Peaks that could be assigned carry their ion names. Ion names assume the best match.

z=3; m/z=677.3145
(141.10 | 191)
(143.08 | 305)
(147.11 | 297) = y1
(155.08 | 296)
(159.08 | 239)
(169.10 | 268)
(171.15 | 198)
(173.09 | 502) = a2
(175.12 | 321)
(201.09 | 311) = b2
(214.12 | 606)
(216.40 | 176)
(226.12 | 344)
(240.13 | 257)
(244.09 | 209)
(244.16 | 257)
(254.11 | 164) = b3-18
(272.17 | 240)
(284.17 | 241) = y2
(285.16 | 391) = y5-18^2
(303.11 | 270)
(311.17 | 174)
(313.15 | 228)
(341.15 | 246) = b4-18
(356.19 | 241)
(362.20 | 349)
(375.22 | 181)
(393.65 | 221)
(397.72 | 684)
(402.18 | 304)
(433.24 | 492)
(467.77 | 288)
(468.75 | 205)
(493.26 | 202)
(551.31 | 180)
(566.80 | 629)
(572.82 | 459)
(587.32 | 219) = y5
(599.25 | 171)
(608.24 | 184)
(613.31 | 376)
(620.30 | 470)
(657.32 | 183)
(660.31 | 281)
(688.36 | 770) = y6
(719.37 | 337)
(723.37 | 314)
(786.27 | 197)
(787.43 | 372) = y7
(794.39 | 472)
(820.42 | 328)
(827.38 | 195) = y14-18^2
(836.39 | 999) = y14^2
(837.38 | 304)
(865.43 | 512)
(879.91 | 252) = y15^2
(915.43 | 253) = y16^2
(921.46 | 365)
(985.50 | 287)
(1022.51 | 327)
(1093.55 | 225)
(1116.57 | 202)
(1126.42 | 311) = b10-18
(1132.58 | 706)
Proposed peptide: EAASPFDHC[+71.0371]DVVTTTTHK
Estimated confidence: doubtful
Precursor neutral mass: 2028.922 Da

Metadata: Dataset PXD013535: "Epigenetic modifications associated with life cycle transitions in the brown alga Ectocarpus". The sample is from Ectocarpus siliculosus. Experimental condition: strain: Ec32; material: histones from isolated nuclei; extract: acid-extracted histones, SDS-PAGE gel band, protease digest. The protease here was trypsin. Instrument: Q Exactive HF-X; fragmentation: HCD.